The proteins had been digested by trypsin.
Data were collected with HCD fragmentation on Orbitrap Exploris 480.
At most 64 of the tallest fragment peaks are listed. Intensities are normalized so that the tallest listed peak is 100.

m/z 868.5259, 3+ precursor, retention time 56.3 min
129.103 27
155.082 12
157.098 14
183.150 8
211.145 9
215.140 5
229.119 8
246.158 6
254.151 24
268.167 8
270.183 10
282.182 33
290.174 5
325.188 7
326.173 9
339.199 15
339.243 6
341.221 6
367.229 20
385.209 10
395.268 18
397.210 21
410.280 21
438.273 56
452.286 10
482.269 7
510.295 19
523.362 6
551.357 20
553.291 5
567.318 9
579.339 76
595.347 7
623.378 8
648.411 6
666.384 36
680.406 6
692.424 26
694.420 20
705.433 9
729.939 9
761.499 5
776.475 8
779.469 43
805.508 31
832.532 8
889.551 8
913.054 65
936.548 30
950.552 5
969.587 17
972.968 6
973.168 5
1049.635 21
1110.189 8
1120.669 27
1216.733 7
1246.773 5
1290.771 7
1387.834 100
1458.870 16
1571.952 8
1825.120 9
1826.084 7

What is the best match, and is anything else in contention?
GVIDPLALPGVLAPGIALMLLPHVAR 0.99

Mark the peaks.
246.158 -> y2, 579.339 -> y5, 290.174 -> y5^2+, 692.424 -> y6, 805.508 -> y7, 936.548 -> y8, 1049.635 -> y9, 1120.669 -> y10, 1290.771 -> y12, 1387.834 -> y13, 694.420 -> y13^2+, 1458.870 -> y14, 729.939 -> y14^2+, 1571.952 -> y15, 913.054 -> y18^2+, 969.587 -> y19^2+, 1110.189 -> y22^2+, 157.098 -> b2, 270.183 -> b3, 385.209 -> b4, 482.269 -> b5, 595.347 -> b6, 666.384 -> b7, 779.469 -> b8, 1216.733 -> b13, 129.103 -> a2, 155.082 -> internal PG, 183.150 -> internal PL-CO, 211.145 -> internal PL, 229.119 -> internal ID, 254.151 -> internal PGV, 268.167 -> internal LPG, 282.182 -> internal PLA, 326.173 -> internal IDP, 341.221 -> internal GVLA, 395.268 -> internal PLAL, 397.210 -> internal DPLA, 438.273 -> internal PGVLA, 452.286 -> internal PGIAL